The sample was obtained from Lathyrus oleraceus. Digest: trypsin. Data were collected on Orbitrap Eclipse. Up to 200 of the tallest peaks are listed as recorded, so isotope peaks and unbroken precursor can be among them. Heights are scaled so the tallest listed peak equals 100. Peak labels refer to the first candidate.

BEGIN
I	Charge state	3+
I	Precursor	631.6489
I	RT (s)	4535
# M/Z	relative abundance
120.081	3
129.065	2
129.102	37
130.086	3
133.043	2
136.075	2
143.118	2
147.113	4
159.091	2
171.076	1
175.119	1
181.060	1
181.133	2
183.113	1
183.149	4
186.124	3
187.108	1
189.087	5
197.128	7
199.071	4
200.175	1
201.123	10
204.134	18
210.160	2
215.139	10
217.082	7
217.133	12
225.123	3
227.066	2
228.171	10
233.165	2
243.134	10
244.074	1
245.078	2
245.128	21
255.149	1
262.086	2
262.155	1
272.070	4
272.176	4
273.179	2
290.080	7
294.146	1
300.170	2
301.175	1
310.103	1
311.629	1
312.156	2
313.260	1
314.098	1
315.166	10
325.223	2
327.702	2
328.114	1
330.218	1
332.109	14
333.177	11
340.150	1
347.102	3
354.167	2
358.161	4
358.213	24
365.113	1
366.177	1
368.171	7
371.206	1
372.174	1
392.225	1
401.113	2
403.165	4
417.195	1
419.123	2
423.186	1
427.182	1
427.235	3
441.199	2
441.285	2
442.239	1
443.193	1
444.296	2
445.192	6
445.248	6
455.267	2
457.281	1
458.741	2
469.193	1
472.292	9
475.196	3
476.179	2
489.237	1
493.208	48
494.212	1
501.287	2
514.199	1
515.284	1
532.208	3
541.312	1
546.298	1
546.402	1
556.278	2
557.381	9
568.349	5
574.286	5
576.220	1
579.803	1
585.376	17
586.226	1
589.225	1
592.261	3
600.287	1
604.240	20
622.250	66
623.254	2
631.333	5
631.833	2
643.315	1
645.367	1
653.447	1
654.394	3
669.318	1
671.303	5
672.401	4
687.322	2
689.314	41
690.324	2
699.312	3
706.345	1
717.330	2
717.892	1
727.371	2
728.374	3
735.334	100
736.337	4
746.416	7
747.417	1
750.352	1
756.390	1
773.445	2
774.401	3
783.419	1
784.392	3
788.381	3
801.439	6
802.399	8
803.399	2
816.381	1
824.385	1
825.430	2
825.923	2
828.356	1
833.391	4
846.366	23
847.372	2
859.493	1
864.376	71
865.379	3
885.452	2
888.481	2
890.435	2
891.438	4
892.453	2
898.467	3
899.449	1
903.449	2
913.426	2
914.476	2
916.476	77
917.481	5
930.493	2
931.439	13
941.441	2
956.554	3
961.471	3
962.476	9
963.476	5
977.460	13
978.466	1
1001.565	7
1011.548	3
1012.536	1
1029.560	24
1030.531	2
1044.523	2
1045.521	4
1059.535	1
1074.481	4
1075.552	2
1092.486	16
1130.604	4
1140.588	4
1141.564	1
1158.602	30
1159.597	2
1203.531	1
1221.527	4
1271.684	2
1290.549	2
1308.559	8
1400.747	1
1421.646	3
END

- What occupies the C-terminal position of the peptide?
  It is lysine (K).

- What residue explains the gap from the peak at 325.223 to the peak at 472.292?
  Measured gap 147.069 versus residue mass 147.068: a match to phenylalanine (F).

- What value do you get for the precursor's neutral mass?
  The expression (m/z − 1.00728) × 3 evaluates to 1891.925 Da.

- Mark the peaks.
  735.334 [y6], 916.476 [b8], 864.376 [y7], 622.250 [y5], 493.208 [y4], 689.314 [internal PFISED], 129.102 [y1-H2O], 1158.602 [b10], 1029.560 [b9], 358.213 [internal PFI], 846.366 [y7-H2O], 245.128 [internal PF], 604.240 [y5-H2O], 204.134 [y2], 585.376 [b5], 1092.486 [y9], 332.109 [internal SED], 977.460 [y8], 217.133 [internal PF-CO], 333.177 [y3], 201.123 [internal IS], 315.166 [y3-H2O], 243.134 [internal LE], 215.139 [internal LE-CO], 228.171 [b2], 472.292 [b4], 557.381 [a5], 1308.559 [y11], 1001.565 [a9], 368.171 [y6++], 290.080 [internal EC(cam)], 197.128 [internal VP], 217.082 [internal SE], 445.192 [internal ISED], 445.248 [internal PFIS], 917.481 [b8 isotope], 574.286 [internal PFISE], 568.349 [b5-NH3], 189.087 [internal SE-CO], 199.071 [internal SE-H2O], 1130.604 [a10], 672.401 [b6], 736.337 [y6 isotope], 272.070 [internal EC(cam)-H2O], 147.113 [y1], 1221.527 [y10], 1074.481 [y9-H2O], 358.161 [internal EDL], 403.165 [internal LEC(cam)], 833.391 [y14++], 1140.588 [b10-H2O], 120.081 [imm. F], 898.467 [b8-H2O], 532.208 [internal ELEC(cam)], 654.394 [b6-H2O], 865.379 [y7 isotope], 475.196 [y4-H2O], 347.102 [internal C(cam)EG], 225.123 [internal LE-H2O], 1011.548 [b9-H2O], 130.086 [y1-NH3], 186.124 [y2-H2O], 1421.646 [y12], 354.167 [internal ELE-H2O], 888.481 [a8], 1159.597 [b10 isotope], 1271.684 [b11], 401.113 [internal EC(cam)E-H2O], 1290.549 [y11-H2O], 227.066 [internal ED-H2O], 210.160 [b2-H2O], 476.179 [y4-NH3], 133.043 [imm. C(cam)], 419.123 [internal EC(cam)E], 690.324 [internal PFISED isotope], 458.741 [b8++], 245.078 [internal ED], 623.254 [y5 isotope], 455.267 [b4-NH3], 847.372 [y7-H2O isotope], 327.702 [b6-H2O++], 262.086 [internal EC(cam)-CO], 325.223 [b3], 717.330 [y6-H2O], 444.296 [a4], 314.098 [internal SED-H2O], 515.284 [b9++], 489.237 [y8++], 899.449 [b8-NH3], 200.175 [a2], 392.225 [b7-H2O++], 494.212 [y4 isotope], 457.281 [internal VPFI], 579.803 [b10++], 372.174 [internal ELE], 978.466 [y8 isotope], 187.108 [y2-NH3], 340.150 [internal EDL-H2O], 311.629 [y5++], 183.113 [internal IS-H2O], 824.385 [y14-H2O++], 1012.536 [b9-NH3]

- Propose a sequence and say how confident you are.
  KVPFISEDLELEC(cam)EGK
Assignment confidence: near certain
Not ruled out: none found

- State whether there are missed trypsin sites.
  1 missed, following K1.

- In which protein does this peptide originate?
  Photosystem I reaction center subunit N, chloroplastic (KIW84_052037, A0A9D4WLL5, Pisum sativum), residues 142 to 157.